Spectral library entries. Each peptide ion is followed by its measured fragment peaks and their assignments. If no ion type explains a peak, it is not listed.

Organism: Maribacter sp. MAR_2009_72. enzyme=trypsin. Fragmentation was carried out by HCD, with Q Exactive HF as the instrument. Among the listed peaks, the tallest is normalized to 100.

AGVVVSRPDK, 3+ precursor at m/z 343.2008
mz 72.081 abund 100 <imm. V>
mz 74.060 abund 5 <y1++>
mz 84.081 abund 39 <imm. K-NH3>
mz 101.071 abund 8 <a2+>
mz 129.065 abund 8 <b2+>
mz 129.102 abund 74 <y1-H2O+>
mz 130.086 abund 24 <y1-NH3+>
mz 147.113 abund 55 <y1+>
mz 256.166 abund 8 <int. GVV>
mz 351.199 abund 16 <y6++>
mz 400.732 abund 10 <y7++>
mz 478.776 abund 9 <y9++>
mz 602.322 abund 28 <y5+>
mz 701.392 abund 22 <y6+>
mz 800.452 abund 12 <y7+>
ID confidence: 95%

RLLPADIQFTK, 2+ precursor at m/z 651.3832
mz 101.071 abund 15 <imm. Q>
mz 120.081 abund 40 <imm. F>
mz 129.102 abund 33 <y1-H2O+>
mz 130.086 abund 17 <y1-NH3+>
mz 147.113 abund 33 <y1+>
mz 221.129 abund 4 <int. FT-CO>
mz 230.150 abund 9 <y2-H2O+>
mz 242.150 abund 6 <int. IQ>
mz 248.161 abund 35 <y2+>
mz 249.124 abund 5 <int. FT>
mz 355.280 abund 4 <a3+>
mz 383.277 abund 16 <b3+>
mz 390.241 abund 8 <b7++>
mz 395.229 abund 28 <y3+>
mz 454.270 abund 4 <b8++>
mz 505.278 abund 5 <y4-H2O+>
mz 506.264 abund 5 <y4-NH3+>
mz 523.287 abund 4 <y4+>
mz 525.269 abund 3 <int. PADIQ>
mz 551.366 abund 5 <b5+>
mz 636.373 abund 20 <y5+>
mz 642.377 abund 13 <precursor-H2O++>
mz 642.874 abund 20 <precursor-NH3++>
mz 649.365 abund 5 <b6-NH3+>
mz 666.393 abund 100 <b6+>
mz 879.536 abund 7 <a8+>
mz 907.535 abund 53 <b8+>
mz 919.487 abund 8 <y8+>
mz 1026.609 abund 21 <a9+>
mz 1054.607 abund 18 <b9+>
mz 1127.664 abund 5 <a10+>
mz 1155.645 abund 11 <b10+>
ID confidence: 99%